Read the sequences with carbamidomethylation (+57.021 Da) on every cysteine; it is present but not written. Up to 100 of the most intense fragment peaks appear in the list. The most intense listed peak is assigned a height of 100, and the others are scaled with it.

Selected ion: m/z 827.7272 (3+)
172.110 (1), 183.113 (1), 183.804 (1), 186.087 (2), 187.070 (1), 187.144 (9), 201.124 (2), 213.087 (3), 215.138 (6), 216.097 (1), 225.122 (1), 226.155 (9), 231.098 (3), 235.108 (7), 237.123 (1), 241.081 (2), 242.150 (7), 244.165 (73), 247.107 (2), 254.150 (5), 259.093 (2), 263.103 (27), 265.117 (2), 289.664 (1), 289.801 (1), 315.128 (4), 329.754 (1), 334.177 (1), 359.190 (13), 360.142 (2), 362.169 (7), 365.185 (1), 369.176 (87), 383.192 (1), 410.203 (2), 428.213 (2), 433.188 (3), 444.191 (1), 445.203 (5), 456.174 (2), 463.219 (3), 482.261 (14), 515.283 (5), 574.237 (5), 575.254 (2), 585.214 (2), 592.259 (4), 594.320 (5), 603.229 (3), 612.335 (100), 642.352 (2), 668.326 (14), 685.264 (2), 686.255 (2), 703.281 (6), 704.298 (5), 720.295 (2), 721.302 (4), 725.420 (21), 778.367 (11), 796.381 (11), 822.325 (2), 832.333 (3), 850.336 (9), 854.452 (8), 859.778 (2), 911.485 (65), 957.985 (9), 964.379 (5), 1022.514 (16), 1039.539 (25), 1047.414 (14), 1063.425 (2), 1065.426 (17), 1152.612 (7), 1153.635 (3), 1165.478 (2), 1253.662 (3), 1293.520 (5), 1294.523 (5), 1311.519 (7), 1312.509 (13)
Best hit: FDVTEEENTYTLQGELPGVDPK
How sure: 0.99
Molecular formula: C109H165N25O41 | Calculated mass: 2480.1595 Da | Explained intensity: 83% | Protein match: SHSP domain-containing protein (SMACR_09240, A0A8S8ZPG0) | Location: 62-83 | Order not fixed by the main ion series: F1-D2, G18-V19, P21-K22
Ion assignments: 612.34 (y6); 369.18 (internal-PGVD); 244.17 (y2); 911.49 (y9); 263.10 (b2); 1039.54 (y10); 725.42 (y7); 1065.43 (b9); 1022.51 (y10-NH3); 1047.41 (b9-H2O); 359.19 (y3); 1312.51 (b11-NH3); 226.16 (y2-H2O); 187.14 (internal-TL-CO); 850.34 (b7); 854.45 (y8); 362.17 (b3); 235.11 (a2); 1152.61 (y11); 1311.52 (b11-H2O); 242.15 (internal-LQ); 703.28 (b6-H2O); 215.14 (internal-TL); 445.20 (b4-H2O); 254.15 (internal-PGV); 964.38 (b8); 594.32 (y6-H2O); 515.28 (y5); 721.30 (b6); 315.13 (internal-QGE); 592.26 (b5); 832.33 (b7-H2O); 231.10 (internal-TE); 463.22 (b4); 213.09 (internal-DP); 1253.66 (y12); 247.11 (internal-TY-H2O); 186.09 (internal-QG); 428.21 (internal-LQGE); 265.12 (internal-TY); 259.09 (internal-EE); 241.08 (internal-EE-H2O); 201.12 (internal-VT); 334.18 (a3); 187.07 (internal-GE); 216.10 (internal-NT); 237.12 (internal-TY-CO); 183.11 (internal-VT-H2O)

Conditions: The sample analysed here came from Sordaria macrospora. Conditions of this sample: strain: R19027 (wild type); genotype: wild type; genome: PRJNA391581; material: mycelium; time: 7 days; medium: BMM liquid medium; method: trypsin digestion, pH 8. Peptides were produced with trypsin as the protease.